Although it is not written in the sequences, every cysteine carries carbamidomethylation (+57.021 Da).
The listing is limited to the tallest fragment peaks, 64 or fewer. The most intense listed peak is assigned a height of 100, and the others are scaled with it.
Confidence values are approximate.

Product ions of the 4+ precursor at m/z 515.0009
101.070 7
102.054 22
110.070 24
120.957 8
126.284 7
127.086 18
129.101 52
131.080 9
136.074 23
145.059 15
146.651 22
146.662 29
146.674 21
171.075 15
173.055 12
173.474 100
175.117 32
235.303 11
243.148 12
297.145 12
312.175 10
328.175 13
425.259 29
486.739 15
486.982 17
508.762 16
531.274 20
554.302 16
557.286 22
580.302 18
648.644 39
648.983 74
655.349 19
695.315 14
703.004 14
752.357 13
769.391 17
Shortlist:
  KYEAAHQSASNTNTELHR [highly likely, 90%]
PTMs: none
Monoisotopic mass: 2055.9722 Da
Precursor mass error: +1.1 ppm
Share of listed intensity explained: 28%
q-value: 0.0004
Protein: Tyrosine-protein phosphatase non-receptor type 23 (H4Q32_006277, A0ABQ8LQL0)
Position in protein: 492-509
Taxon: Labeo rohita
Observed mass: 2055.974 Da
Order taken from the database: K1-T12
Fragment matches: immonium Q at 101.070; immonium E at 102.054; immonium H at 110.070; immonium Y at 136.074; y1 at 175.117; y2 at 312.175; y5^2+ at 328.175; y3 at 425.259; y4 at 554.302; y5 at 655.349; y6-NH3 at 752.357; y6 at 769.391

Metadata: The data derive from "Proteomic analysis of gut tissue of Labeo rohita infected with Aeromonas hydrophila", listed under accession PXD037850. The sample comes from Labeo rohita. Experimental condition: material: intestine tissue; treatment: vehicle (PBS injection); time: 48 hours post infection. The digestion used trypsin. Fragment spectra were generated by HCD and measured on Orbitrap Fusion.